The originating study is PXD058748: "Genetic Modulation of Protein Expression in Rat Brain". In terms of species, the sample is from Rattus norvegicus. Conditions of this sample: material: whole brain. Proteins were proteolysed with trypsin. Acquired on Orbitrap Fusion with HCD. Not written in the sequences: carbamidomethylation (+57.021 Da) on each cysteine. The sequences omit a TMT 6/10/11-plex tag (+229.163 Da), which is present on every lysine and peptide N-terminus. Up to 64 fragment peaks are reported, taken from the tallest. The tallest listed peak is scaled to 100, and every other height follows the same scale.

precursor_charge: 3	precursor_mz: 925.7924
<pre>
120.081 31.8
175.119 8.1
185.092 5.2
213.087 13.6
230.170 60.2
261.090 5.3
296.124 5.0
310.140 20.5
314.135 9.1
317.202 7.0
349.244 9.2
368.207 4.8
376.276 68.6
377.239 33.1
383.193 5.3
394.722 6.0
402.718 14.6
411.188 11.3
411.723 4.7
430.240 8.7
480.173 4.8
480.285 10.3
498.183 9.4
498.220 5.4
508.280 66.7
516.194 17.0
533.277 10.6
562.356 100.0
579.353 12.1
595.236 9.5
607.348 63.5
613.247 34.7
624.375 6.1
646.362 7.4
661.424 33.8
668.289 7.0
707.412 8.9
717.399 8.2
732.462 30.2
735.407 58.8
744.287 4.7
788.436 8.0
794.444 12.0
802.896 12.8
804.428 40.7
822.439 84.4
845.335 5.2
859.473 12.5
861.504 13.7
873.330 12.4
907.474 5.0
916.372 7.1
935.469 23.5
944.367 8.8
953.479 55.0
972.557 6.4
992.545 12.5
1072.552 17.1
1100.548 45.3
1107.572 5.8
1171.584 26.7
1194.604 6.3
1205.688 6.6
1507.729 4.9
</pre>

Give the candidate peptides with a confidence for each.
FMVQSMFAPPDTSDMEAVWK (confidence 99%)

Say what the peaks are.
120.08 -> immonium F; 185.09 -> int. PD-CO; 213.09 -> int. PD; 230.17 -> cleaved tag; 261.09 -> int. ME; 296.12 -> int. PDT-H2O; 310.14 -> int. PPD; 314.14 -> int. PDT; 349.24 -> a1; 376.28 -> y1; 377.24 -> b1; 411.19 -> int. PPDT; 480.29 -> a2; 498.22 -> int. PPDTS; 508.28 -> b2; 516.19 -> int. PDTSD; 562.36 -> y2; 579.35 -> a3; 607.35 -> b3; 613.25 -> int. PPDTSD; 661.42 -> y3; 707.41 -> a4; 717.40 -> b4-H2O; 732.46 -> y4; 735.41 -> b4; 794.44 -> a5; 802.90 -> y12(2+); 804.43 -> b5-H2O; 822.44 -> b5; 861.50 -> y5; 935.47 -> b6-H2O; 953.48 -> b6; 992.55 -> y6; 1072.55 -> a7; 1100.55 -> b7; 1107.57 -> y7; 1171.58 -> b8; 1194.60 -> y8; 1507.73 -> y11

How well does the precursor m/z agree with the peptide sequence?
Calculation gives m/z 925.7914, hence an error of +1.1 ppm.

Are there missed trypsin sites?
No missed cleavages.

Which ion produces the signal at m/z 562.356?
Ion y2 is the peak at m/z 562.356: the last 2 residues (WK), charge 1+.

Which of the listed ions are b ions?
b1, b2, b3, b4, b5, b6, b7 and b8.